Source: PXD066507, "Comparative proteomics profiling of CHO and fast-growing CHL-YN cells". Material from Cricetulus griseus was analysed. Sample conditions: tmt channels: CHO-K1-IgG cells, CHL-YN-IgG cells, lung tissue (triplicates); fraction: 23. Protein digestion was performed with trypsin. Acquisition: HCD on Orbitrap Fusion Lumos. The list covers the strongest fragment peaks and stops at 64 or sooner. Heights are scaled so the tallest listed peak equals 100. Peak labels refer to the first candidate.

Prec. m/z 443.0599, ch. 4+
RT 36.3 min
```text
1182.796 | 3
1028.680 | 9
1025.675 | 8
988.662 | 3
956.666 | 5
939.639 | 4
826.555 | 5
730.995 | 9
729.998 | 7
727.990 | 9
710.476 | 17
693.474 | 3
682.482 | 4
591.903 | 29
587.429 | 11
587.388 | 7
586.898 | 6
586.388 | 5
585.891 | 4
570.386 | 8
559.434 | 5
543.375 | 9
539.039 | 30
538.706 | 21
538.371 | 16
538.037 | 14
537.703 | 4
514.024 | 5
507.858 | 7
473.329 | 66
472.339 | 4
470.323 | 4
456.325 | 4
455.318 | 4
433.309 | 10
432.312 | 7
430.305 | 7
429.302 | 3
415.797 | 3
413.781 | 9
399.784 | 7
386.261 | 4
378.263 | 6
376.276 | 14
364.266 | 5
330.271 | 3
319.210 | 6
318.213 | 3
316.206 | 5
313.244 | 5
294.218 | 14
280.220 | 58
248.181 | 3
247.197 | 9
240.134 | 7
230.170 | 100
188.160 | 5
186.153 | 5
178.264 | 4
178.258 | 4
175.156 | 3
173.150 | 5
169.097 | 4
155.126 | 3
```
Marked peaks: 376.276 y1 +K[TMT6plex], 473.329 y2 +P, 415.797 y3(2+) +K[TMT6plex], 472.339 y4(2+) +L, 507.858 y5(2+) +A, 543.375 y6(2+) +A, 1182.796 y7 +P, 591.903 y7(2+), 587.429 b1 +[TMT6plex]-K[TMT6plex], 294.218 b1(2+), 378.263 b3(2+) +PA, 826.555 b4 +A, 413.781 b4(2+), 939.639 b5 +L, 470.323 b5(2+), 455.318 y2-18, 559.434 a1, 240.134 PAA internal, 710.476 PAALK[TMT6plex] internal, 230.170 intact tag
Proposed sequence: [TMT6plex]-K[TMT6plex]PAALK[TMT6plex]PK[TMT6plex]
Match confidence: 0.99
Modifications: a TMT 6/10/11-plex tag on the N-terminus, a TMT 6/10/11-plex tag on K1, a TMT 6/10/11-plex tag on K6 and a TMT 6/10/11-plex tag on K8 | Backbone bonds with an ion: 7 of 7 | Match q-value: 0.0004 | Precursor neutral mass: 1768.210 Da | Order taken from the database: none